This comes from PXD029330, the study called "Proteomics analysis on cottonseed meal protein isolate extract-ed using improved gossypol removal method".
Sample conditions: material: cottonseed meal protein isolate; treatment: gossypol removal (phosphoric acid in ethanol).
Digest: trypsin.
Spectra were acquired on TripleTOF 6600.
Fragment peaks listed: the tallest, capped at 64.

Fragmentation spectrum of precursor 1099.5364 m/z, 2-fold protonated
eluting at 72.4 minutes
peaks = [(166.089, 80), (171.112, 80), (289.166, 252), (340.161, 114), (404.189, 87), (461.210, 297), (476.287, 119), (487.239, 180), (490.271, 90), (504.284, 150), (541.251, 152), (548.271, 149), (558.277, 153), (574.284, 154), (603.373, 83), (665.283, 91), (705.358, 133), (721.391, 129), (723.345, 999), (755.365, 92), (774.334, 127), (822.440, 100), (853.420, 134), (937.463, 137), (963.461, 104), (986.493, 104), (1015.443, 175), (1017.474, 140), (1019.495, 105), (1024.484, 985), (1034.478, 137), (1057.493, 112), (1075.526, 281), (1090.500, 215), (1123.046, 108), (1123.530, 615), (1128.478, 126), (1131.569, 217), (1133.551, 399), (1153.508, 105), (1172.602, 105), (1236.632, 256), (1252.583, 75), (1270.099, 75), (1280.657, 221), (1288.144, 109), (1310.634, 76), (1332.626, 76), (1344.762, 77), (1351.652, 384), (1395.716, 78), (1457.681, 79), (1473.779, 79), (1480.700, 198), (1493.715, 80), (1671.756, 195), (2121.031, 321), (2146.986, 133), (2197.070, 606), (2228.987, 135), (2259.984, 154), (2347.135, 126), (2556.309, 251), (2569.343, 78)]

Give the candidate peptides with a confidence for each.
{"GILGYVDEDLVSTDFIGDNR": "confident, 99%"}

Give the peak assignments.
289.17 is y2; 404.19 is y3; 461.21 is y4; 574.28 is y5; 1024.48 is y9; 1123.53 is y10; 1236.63 is y11; 1351.65 is y12; 1480.70 is y13; 171.11 is b2; 504.28 is b5; 1075.53 is b10; 476.29 is a5

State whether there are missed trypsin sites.
Missed sites: 0.

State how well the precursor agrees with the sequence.
The theoretical m/z is 1099.5342, which gives an error of +2.0 ppm.